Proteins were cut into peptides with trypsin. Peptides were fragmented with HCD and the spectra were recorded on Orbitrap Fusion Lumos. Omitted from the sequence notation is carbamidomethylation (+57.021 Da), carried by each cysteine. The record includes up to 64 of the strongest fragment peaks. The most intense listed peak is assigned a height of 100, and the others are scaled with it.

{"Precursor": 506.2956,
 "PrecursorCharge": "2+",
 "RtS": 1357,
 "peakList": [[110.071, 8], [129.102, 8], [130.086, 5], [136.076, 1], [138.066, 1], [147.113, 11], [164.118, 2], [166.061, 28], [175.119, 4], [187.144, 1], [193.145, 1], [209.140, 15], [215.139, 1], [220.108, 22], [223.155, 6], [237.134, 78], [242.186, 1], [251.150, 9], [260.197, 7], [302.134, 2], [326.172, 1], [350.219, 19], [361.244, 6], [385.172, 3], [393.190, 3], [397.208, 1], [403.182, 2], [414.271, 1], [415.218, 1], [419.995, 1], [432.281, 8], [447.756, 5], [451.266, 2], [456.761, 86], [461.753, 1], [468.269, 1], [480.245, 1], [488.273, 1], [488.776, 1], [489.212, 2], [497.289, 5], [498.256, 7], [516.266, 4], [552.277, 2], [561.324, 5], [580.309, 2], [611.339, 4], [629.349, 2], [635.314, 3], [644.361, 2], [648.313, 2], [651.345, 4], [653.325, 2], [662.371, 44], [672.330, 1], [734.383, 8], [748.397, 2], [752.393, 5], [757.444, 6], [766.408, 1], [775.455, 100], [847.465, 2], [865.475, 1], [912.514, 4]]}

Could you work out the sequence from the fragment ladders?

For precursor m/z 506.2956 and charge 2+: neutral mass 1010.577 Da.

With water plus a proton (19.018) as the starting point, the y ladder from the C-terminus reads:
y1 147.113: +128.095 = K
y2 260.197: +113.084 = L/I
y3 361.244: +101.047 = T
y4 432.281: +71.037 = A
y5 561.324: +129.043 = E
y6 662.371: +101.047 = T
y7 775.455: +113.084 = L/I
y8 912.514: +137.059 = H
Difference between MH+ and the last y ion: 99.07 = V

Beginning at a proton (1.007), read the b ions from the N-terminus:
b2 237.134: +236.127 = a gap that may be H + V (this step gives no order)
b3 350.219: +113.085 = L/I
b4 451.266: +101.047 = T
b5 580.309: +129.043 = E
b6 651.345: +71.036 = A
b7 752.393: +101.048 = T
b8 865.475: +113.082 = L/I
Gap between the last b ion and the whole peptide (MH+, less water): 128.10 = K

The peptide VHITEATLK is the match, with a theoretical mass of 1010.576 Da. The steps do not tell L from I, so the letters chosen there are not shown by the ladders.

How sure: 0.99
Annotation: y1 at 147.113, y2 at 260.197, y3 at 361.244, y4 at 432.281, y5 at 561.324, y6 at 662.371, y7 at 775.455, y8 at 912.514, y8++ at 456.761, b2 at 237.134, b3 at 350.219, b4 at 451.266, b5 at 580.309, b6 at 651.345, b7 at 752.393, b8 at 865.475, y1-H2O at 129.102, y1-NH3 at 130.086, y2-H2O at 242.186, y4-H2O at 414.271, y6-H2O at 644.361, y7-H2O at 757.444, y8-H2O++ at 447.756, b7-H2O at 734.383, b8-H2O at 847.465, a2 at 209.140, precursor-H2O++ at 497.289, IT-CO internal at 187.144, IT internal at 215.139, HI-CO internal at 223.155, HI internal at 251.150, TEA internal at 302.134, TEAT internal at 403.182, ITEA internal at 415.218, immonium H at 110.071